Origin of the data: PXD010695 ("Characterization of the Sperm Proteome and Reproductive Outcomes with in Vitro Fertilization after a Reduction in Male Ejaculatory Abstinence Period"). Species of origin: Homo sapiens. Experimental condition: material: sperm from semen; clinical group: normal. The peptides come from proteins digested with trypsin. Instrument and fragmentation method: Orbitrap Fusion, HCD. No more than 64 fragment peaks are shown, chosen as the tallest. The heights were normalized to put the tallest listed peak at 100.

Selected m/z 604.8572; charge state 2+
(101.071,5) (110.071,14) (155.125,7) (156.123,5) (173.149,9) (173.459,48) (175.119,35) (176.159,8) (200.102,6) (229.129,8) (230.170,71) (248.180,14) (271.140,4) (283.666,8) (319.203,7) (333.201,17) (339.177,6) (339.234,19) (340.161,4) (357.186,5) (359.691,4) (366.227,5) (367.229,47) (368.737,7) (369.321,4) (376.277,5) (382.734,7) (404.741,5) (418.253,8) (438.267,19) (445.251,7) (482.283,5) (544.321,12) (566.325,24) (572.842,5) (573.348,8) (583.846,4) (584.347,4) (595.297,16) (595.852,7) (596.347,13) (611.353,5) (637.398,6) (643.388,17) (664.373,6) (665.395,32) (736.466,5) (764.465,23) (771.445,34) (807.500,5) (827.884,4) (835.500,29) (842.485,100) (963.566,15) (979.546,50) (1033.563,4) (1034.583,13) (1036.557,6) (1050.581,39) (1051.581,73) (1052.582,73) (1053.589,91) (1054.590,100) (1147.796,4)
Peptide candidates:
  (+229.16)-HAQVVAQAR, confident
PTMs: a TMT 6/10/11-plex tag on the N-terminus; Elemental formula: C49[13C]4H90N17[15N]O14; Backbone bonds with an ion: 8 of 8; Protein: Phosphoglycerate kinase 2 (PGK2, P07205); Organism: Homo sapiens; Specificity: one end was not made by the enzyme; Residues whose order the peaks leave open: none
Explained peaks: 101.071 [imm Q]; 110.071 [imm H]; 175.119 [y1]; 200.102 [int(AQ)]; 229.129 [y2-NH3]; 230.170 [whole tag]; 271.140 [int(AQA)]; 333.201 [b4^2]; 339.234 [a1]; 357.186 [y3-NH3]; 367.229 [b1]; 382.734 [b5^2]; 418.253 [b6^2]; 438.267 [b2]; 445.251 [y4]; 482.283 [b7^2]; 544.321 [y5]; 566.325 [b3]; 595.852 [prec-H2O^2]; 596.347 [prec-NH3^2]; 637.398 [a4]; 643.388 [y6]; 665.395 [b4]; 736.466 [a5]; 764.465 [b5]; 771.445 [y7]; 807.500 [a6]; 835.500 [b6]; 842.485 [y8]; 963.566 [b7]